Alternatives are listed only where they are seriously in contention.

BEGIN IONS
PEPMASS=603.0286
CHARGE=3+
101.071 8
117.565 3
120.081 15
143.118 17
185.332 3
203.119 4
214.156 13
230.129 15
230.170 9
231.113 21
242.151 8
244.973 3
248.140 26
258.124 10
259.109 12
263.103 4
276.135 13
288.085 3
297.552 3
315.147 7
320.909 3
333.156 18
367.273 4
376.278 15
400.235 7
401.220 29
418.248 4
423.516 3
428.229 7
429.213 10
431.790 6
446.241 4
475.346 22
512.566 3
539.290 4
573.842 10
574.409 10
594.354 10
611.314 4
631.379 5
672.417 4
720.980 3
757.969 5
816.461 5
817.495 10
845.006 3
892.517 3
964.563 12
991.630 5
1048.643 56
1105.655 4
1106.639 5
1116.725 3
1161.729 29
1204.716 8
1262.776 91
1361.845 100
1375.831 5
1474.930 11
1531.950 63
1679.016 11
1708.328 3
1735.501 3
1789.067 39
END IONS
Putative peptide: QFGIVTIGEEK(tmt)K(tmt) 99%
Mods: a TMT 6/10/11-plex tag on K11 and a TMT 6/10/11-plex tag on K12; Protein: Neuronal membrane glycoprotein M6-a (Gpm6a, P35802); Species: Mus musculus; Precursor neutral mass: 1806.064 Da
Peaks accounted for:
  376.278 y(1)+
  367.273 y(2)++
  431.790 y(3)++
  991.630 y(4)+
  1048.643 y(5)+
  1161.729 y(6)+
  1262.776 y(7)+
  1361.845 y(8)+
  1474.930 y(9)+
  1531.950 y(10)+
  1679.016 y(11)+
  276.135 b(2)+
  333.156 b(3)+
  446.241 b(4)+
  816.461 b(8)+
  672.417 y(8)-H2O++
  757.969 y(10)-NH3++
  258.124 b(2)-H2O+
  259.109 b(2)-NH3+
  315.147 b(3)-H2O+
  428.229 b(4)-H2O+
  429.213 b(4)-NH3+
  101.071 a(1)+
  248.140 a(2)+
  418.248 a(4)+
  120.081 Imm-F
  230.170 intact tag

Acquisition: organism=Mus musculus. Sample details: material: brain myelin; mixed conditions: wild type and FA2H knockout at 6, 13 and 17 months. Digestion enzyme: trypsin. Data acquired on LTQ Orbitrap Velos. These are deconvoluted peaks, so an ion of higher charge, the precursor included, can appear at its 1+ m/z.